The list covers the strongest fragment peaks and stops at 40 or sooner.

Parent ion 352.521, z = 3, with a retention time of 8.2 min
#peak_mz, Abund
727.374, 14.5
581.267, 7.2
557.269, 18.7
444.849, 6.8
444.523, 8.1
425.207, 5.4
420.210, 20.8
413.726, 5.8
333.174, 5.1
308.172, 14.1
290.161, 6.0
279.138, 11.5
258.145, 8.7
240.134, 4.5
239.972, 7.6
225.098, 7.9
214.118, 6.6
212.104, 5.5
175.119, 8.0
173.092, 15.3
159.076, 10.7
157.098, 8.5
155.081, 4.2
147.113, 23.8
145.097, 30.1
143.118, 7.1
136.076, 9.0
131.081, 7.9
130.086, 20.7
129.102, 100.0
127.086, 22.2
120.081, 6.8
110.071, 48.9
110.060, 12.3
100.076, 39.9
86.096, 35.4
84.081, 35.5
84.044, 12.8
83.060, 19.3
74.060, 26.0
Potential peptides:
- ATGVGLHSGEK (0.99)
PTMs: none; Elemental formula: C44H74N14O16; Calculated mass: 1054.5407 Da; Explained intensity: 75%; Bonds covered: 7 of 10
Fragment annotation:
| m/z | ion |
|---|---|
| 147.113 | y1 |
| 74.060 | y1^2+ |
| 333.174 | y3 |
| 420.210 | y4 |
| 557.269 | y5 |
| 279.138 | y5^2+ |
| 727.374 | y7 |
| 413.726 | y8^2+ |
| 173.092 | b2 |
| 129.102 | y1-H2O |
| 130.086 | y1-NH3 |
| 258.145 | y2-H2O |
| 155.081 | b2-H2O |
| 212.104 | b3-H2O |
| 145.097 | a2 |
| 131.081 | TG-CO internal |
| 157.098 | GV internal |
| 159.076 | TG internal |
| 214.118 | GVG internal |
| 225.098 | HS internal |
| 308.172 | GLH internal |
| 84.044 | imm E-H2O |
| 84.081 | imm K-NH3 |
| 86.096 | imm L/I |
| 110.071 | imm H |

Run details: Enzyme: trypsin. For these measurements the instrument was Q Exactive and fragmentation was done by HCD.